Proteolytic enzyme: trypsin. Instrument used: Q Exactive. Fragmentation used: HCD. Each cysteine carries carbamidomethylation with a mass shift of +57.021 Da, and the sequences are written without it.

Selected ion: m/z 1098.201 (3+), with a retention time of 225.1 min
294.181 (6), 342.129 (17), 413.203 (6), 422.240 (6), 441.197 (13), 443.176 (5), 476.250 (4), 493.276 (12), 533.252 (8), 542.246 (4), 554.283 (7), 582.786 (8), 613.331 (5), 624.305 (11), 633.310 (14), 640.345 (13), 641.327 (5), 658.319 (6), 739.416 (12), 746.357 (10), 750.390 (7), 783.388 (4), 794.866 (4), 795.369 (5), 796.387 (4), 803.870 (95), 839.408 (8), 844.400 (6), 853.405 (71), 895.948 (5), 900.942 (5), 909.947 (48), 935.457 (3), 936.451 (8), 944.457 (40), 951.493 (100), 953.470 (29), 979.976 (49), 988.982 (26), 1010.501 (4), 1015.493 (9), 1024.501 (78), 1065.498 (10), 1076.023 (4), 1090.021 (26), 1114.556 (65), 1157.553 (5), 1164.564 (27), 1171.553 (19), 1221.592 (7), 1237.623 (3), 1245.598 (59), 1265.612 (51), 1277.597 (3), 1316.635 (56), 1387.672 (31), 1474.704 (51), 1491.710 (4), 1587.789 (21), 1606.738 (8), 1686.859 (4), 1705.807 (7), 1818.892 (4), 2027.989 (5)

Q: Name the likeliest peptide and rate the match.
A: DLIDRHGEEVTPEDVLSAAMYPDVFAQFK (confidence 99%)

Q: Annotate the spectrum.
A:
294.181 → y2+
342.129 → internal PED
422.240 → y3+
441.197 → internal PEDV
443.176 → internal TPED
476.250 → y8++
493.276 → y4+
533.252 → b9++
554.283 → internal PEDVL
582.786 → b10++
613.331 → b5+
624.305 → b11-H2O++
633.310 → b11++
640.345 → y5+
658.319 → internal PDVFAQ
739.416 → y6+
746.357 → b13++
750.390 → b6+
794.866 → b14-H2O++
795.369 → b14-H2O++ isotope
803.870 → b14++
844.400 → b15-H2O++
853.405 → b15++
900.942 → b16-H2O++
909.947 → b16++
936.451 → b8+
944.457 → b17-H2O++
951.493 → y8+
953.470 → b17++
979.976 → b18-H2O++
988.982 → b18++
1015.493 → b19-H2O++
1024.501 → b19++
1065.498 → b9+
1090.021 → b20++
1114.556 → y9+
1164.564 → b10+
1171.553 → b21++
1237.623 → a11+
1245.598 → y10+
1265.612 → b11+
1277.597 → b23++
1316.635 → y11+
1387.672 → y12+
1474.704 → y13+
1491.710 → b13+
1587.789 → y14+
1606.738 → b14+
1686.859 → y15+
1705.807 → b15+
1818.892 → b16+
2027.989 → y18+

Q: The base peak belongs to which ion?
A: The m/z 951.493 peak is y8+, meaning the last 8 residues (PDVFAQFK), charge 1+.